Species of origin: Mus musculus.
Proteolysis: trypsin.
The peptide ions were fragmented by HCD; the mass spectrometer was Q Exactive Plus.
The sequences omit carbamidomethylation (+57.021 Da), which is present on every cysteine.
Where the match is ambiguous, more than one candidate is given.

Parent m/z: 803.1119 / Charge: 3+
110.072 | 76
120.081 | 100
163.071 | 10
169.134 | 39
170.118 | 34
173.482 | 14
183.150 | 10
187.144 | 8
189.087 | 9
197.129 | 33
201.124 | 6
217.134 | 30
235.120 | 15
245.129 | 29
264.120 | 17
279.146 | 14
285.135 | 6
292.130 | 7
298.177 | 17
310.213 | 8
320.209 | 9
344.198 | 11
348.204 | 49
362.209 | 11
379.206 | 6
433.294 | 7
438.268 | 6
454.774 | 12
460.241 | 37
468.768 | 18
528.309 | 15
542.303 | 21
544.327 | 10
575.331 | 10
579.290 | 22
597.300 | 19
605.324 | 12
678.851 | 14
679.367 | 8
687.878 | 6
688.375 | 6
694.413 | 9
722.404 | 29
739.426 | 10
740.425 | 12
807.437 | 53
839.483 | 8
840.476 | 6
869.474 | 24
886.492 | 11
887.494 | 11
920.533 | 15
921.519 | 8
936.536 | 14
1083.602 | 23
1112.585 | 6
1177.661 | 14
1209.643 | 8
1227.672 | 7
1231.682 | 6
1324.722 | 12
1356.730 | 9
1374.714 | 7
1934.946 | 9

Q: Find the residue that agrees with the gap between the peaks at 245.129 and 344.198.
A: For a gap of 99.069, the match is valine (V), with residue mass 99.068.

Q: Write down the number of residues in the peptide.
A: Number of residues: 21.

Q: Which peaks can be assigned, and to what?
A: 163.071 [y(2)], 264.120 [y(3)], 460.241 [y(5)], 597.300 [y(6)], 807.437 [y(8)], 920.533 [y(9)], 1177.661 [y(12)], 1324.722 [y(13)], 245.129 [b(2)], 344.198 [b(3)], 722.404 [b(6)], 869.474 [b(7)], 1083.602 [b(8)], 542.303 [b(8)(2+)], 1374.714 [b(11)], 579.290 [y(6)-H2O], 1356.730 [b(11)-H2O], 678.851 [b(11)-H2O(2+)], 840.476 [b(14)-H2O(2+)], 217.134 [a(2)], 169.134 [int. PV-CO], 189.087 [int. TS], 197.129 [int. PV], 201.124 [int. SL], 235.120 [int. HP], 285.135 [int. HF], 292.130 [int. FGS], 298.177 [int. PVT], 310.213 [int. PVI], 348.204 [int. PIH], 362.209 [int. FK[hydroxyisobutyryl]], 544.327 [int. PIHPV], 575.331 [int. PVIQH], 110.072 [H immonium], 120.081 [F immonium]

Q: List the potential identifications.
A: {"FPVIQHFK[hydroxyisobutyryl]FGSLLPIHPVTSG": 0.90}

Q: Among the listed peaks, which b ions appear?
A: b2, b3, b6, b7, b8 and b11.

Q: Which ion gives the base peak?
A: The ion observed at m/z 120.081 is F immonium. It represents the immonium ion of phenylalanine.

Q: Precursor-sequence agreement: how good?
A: theoretical_mz=803.1106; error=+1.6 ppm.